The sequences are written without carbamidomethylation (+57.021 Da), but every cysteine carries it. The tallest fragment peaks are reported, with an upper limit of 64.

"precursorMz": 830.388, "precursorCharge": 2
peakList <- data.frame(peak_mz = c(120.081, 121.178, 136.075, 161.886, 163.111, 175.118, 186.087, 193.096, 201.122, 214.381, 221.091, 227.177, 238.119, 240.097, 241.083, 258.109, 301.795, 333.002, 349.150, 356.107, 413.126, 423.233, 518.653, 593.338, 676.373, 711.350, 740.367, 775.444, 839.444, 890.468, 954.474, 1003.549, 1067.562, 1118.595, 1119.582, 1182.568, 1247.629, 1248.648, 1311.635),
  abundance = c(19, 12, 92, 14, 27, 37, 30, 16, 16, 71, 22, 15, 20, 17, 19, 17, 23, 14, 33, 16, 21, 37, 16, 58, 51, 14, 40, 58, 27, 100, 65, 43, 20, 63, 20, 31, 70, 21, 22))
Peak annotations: [(175.118, "y1"), (423.233, "y3"), (593.338, "y5"), (740.367, "y6"), (839.444, "y7"), (954.474, "y8"), (1067.562, "y9"), (1182.568, "y10"), (1311.635, "y11"), (221.091, "b2"), (349.150, "b3"), (676.373, "y6-CH4SO"), (775.444, "y7-CH4SO"), (890.468, "y8-CH4SO"), (1003.549, "y9-CH4SO"), (1247.629, "y11-CH4SO"), (711.350, "y12-H2O++"), (193.096, "a2"), (186.087, "internal GQ"), (240.097, "internal QE-H2O"), (258.109, "internal QE"), (120.081, "imm. F"), (136.075, "imm. Y")]
Ranked matches:
* YGQEDIDVM(+15.99)GLTFR (very strong)
Elemental formula: C72H110N18O25S | Calculated mass: 1658.7610 Da | Cleavages seen: 10 of 13 | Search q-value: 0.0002 | Protein: S-arrestin (Sag, P20443) | Protein positions: 68-81 | Protein's organism: Mus musculus | Precursor neutral mass: 1658.761 Da | Residues the ladder does not order: Y1-G2, G10-L11, T12-F13

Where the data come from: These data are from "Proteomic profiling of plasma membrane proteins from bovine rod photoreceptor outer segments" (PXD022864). The study covers Bos taurus and Mus musculus. Sample conditions: material: retina serial section; section number: 2. Protease for the digest: trypsin. Measured on Q Exactive HF (HCD).